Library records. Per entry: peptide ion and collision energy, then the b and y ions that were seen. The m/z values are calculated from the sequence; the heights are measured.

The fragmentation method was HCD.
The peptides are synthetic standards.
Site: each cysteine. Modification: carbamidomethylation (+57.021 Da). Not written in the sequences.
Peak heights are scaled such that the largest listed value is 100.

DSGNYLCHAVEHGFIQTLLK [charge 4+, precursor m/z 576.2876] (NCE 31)
[147.113, 61] y1
[203.066, 67] b2
[260.197, 46] y2
[474.329, 14] y4
[498.281, 16] y13^3+
[528.814, 32] y9^2+
[551.624, 51] y14^3+
[589.319, 37] y15^3+
[593.335, 11] y10^2+
[602.387, 21] y5
[642.869, 12] y11^2+
[643.673, 72] y16^3+
[678.388, 44] y12^2+
[681.688, 37] y17^3+
[700.695, 100] y18^3+
[715.471, 26] y6
[729.705, 19] y19^3+
[746.917, 54] y13^2+
[826.932, 89] y14^2+
[862.540, 21] y7
[883.475, 46] y15^2+
[919.561, 60] y8
[965.006, 25] y16^2+
[1056.620, 16] y9
[1185.663, 7] y10
[1355.768, 9] y12

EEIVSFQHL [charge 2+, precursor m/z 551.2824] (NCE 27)
[259.092, 44] b2
[269.161, 30] y2
[365.698, 5] y6^2+
[372.177, 15] b3
[397.219, 7] y3
[422.240, 2] y7^2+
[471.245, 2] b4
[544.288, 17] y4
[631.320, 100] y5
[730.388, 54] y6
[843.472, 22] y7

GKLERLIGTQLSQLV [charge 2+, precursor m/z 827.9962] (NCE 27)
[118.086, 4] y1
[186.124, 4] b2
[231.170, 13] y2
[359.229, 9] y3
[446.261, 9] y4
[548.827, 13] b10^2+
[605.369, 17] b11^2+
[648.885, 22] b12^2+
[697.436, 9] b6
[712.915, 70] b13^2+
[769.457, 100] b14^2+
[810.520, 39] b7
[845.473, 9] y8
[867.541, 9] b8
[968.589, 9] b9
[1096.647, 9] b10
[1209.731, 22] b11
[1296.763, 13] b12

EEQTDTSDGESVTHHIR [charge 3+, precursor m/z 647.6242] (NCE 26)
[175.119, 2] y1
[259.092, 11] b2
[387.151, 2] b3
[518.270, 13] y9^2+
[575.784, 13] y10^2+
[619.300, 46] y11^2+
[663.369, 7] y5
[669.823, 72] y12^2+
[727.337, 76] y13^2+
[777.861, 100] y14^2+
[841.890, 30] y15^2+
[849.469, 4] y7

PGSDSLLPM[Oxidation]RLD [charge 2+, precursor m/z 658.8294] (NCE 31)
[155.081, 14] b2
[242.114, 13] b3
[357.140, 46] b4
[403.230, 4] y3
[444.173, 9] b5
[535.769, 7] b10^2+
[550.265, 2] y4
[557.257, 15] b6
[592.311, 8] b11^2+
[647.318, 100] y5
[670.341, 24] b7
[760.402, 24] y6
[873.486, 8] y7
[960.518, 12] y8
[1075.545, 4] y9
[1162.577, 6] y10
[1219.599, 10] y11